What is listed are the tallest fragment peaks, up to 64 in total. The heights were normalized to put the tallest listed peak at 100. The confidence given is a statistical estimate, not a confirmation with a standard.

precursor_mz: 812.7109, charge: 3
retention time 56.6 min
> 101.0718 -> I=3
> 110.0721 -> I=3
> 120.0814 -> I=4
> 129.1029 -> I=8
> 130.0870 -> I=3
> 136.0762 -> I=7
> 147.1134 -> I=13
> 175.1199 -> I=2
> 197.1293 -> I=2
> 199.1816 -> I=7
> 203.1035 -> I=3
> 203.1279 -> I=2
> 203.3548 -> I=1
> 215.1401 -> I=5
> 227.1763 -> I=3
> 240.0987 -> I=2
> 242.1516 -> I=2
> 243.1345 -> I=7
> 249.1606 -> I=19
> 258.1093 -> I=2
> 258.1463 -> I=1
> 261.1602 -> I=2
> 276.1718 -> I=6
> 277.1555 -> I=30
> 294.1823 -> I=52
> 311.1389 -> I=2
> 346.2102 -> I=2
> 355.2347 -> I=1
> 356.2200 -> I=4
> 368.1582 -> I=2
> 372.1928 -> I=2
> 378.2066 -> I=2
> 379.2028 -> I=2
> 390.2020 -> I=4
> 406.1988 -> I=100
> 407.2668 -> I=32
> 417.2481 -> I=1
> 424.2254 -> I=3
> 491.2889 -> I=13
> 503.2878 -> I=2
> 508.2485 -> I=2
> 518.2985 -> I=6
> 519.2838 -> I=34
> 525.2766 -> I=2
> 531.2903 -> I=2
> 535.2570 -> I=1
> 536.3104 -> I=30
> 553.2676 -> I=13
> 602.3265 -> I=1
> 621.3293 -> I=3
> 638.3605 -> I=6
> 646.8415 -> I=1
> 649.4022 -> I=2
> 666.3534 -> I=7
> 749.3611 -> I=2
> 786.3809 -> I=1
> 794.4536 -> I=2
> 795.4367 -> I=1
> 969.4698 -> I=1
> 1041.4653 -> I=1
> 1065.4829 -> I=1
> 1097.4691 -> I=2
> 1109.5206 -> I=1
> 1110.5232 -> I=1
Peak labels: 147.1134 is y1 | 346.2102 is y3 | 417.2481 is y4 | 531.2903 is y5 | 602.3265 is y6 | 749.3611 is y7 | 1041.4653 is y18 2+ | 227.1763 is b2 | 355.2347 is b3 | 129.1029 is y1-H2O | 130.0870 is y1-NH3 | 258.1463 is y2-NH3 | 199.1816 is a2 | 101.0718 is Q immonium | 110.0721 is H immonium | 136.0762 is Y immonium
Matches:
#1 ILQEYVEHQVDDAM[+15.9949]M[+15.9949]ANAAQK - good, 90%
Modified residues: oxidation on M14 and oxidation on M15 | Molecular formula: C102H162N28O37S2 | Monoisotopic mass: 2435.1097 Da | Precursor error: +0.5 ppm | Bonds covered: 8 of 20 | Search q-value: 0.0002 | Organism: Homo sapiens | Observed mass: 2435.111 Da

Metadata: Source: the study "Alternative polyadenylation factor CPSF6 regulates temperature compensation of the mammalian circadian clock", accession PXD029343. This one is from Homo sapiens. Sample conditions: strain: U-2 OS; material: cells. For digestion, trypsin was used. For these measurements the instrument was Q Exactive HF and fragmentation was done by HCD.